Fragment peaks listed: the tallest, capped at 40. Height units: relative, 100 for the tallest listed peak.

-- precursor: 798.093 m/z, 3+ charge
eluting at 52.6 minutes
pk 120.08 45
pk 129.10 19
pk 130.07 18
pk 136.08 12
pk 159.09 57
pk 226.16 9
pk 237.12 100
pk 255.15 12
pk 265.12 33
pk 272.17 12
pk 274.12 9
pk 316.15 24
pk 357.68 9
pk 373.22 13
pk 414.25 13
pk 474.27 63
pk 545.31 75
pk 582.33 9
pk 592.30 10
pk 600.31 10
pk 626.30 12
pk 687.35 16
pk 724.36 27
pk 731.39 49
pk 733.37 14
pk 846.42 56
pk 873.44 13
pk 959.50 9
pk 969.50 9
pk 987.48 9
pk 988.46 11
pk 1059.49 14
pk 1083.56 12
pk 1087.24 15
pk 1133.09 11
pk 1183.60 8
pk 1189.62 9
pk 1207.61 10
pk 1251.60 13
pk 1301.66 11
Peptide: SDLLPLSGLNPLLADWSADAPAR [0.85]
PTMs: none; Molecular formula: C107H170N28O34; Matched intensity: 17%; Backbone bonds with an ion: 6 of 22; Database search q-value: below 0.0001; Source protein: Uncharacterized protein (DVU_1621, Q72BL4); Location: 2-24; Precursor neutral mass: 2391.257 Da; Stretches of unproven order: S1-L3, L4-L13, D15-W16, A18-D19, A20-R23
What each peak is: 414.25 y4 | 600.31 y6 | 687.35 y7 | 988.46 y9 | 1059.49 y10 | 316.15 b3 | 159.09 immonium W
Likely interfering peptide: TYFDDPKAIEALTFLVDLAGKHGVSPSGTIDWATTPR (5+), giving 265.12 b2 | 272.17 y2 | 373.22 y3 | 474.27 y4 | 545.31 y5 | 731.39 y6 | 846.42 y7 | 959.50 y8 | 1251.60 b11 | 1301.66 y12

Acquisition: Species listed for the study: Nitratidesulfovibrio vulgaris str. Hildenborough and Methanococcus maripaludis S2. Recorded for this sample: material: whole cells; medium: CCMA medium, anaerobic, 37 °C; time: stationary phase. The peptides result from digestion with trypsin. Spectra from Orbitrap Exploris 480, fragmentation method HCD.